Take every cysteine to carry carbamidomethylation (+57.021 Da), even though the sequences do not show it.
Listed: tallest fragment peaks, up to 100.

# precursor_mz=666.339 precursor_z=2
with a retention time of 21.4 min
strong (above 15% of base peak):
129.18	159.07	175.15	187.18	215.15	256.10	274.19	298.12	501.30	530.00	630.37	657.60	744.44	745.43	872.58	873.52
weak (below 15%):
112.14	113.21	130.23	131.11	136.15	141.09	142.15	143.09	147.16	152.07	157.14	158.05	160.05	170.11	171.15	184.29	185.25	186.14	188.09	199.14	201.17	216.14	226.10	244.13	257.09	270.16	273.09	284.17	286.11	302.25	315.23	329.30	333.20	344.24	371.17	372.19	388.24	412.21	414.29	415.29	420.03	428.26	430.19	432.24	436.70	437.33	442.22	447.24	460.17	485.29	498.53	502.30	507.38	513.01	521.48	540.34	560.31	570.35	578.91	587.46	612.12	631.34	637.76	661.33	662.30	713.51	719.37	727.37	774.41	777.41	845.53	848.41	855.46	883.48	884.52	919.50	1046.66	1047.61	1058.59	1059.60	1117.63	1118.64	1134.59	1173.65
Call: GTDWKNEINVR
Probability: 0.99
Alternatives: nothing close
Backbone bonds with an ion: 8 of 10 | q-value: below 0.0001 | Protein match: PFL-like enzyme TdcE (tdcE, P42632) | Position in protein: 21-31 | Protein's organism: Escherichia coli | Stretches of unproven order: G1-T2, N9-V10
Peak identities: 744.44 = y6, 872.58 = y7, 745.43 = y6 M+1, 630.37 = y5, 274.19 = y2 or b3, 256.10 = b3-H2O, 501.30 = y4, 873.52 = y7 M+1, 175.15 = y1, 530.00 = y8(2+) or b9(2+), 657.60 = p-H2O(2+), 436.70 = y7(2+), 388.24 = y3, 1058.59 = y8, 141.09 = b2-H2O, 432.24 = a4, 727.37 = y6-NH3, 1173.65 = y9, 855.46 = y7-NH3, 631.34 = y5 M+1, 560.31 = a5, 1059.60 = y8 M+1, 460.17 = b4, 442.22 = b4-H2O, 157.14 = y1-H2O, 502.30 = y4 M+1

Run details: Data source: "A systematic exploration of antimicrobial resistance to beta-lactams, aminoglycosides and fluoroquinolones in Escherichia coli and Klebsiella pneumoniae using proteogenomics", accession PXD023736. The sample was obtained from Escherichia coli. The peptides come from proteins digested with trypsin. The mass spectrometer used was Orbitrap Fusion Lumos, with HCD as the fragmentation method. Low-resolution MS/MS; allow 0.5 m/z on fragment masses.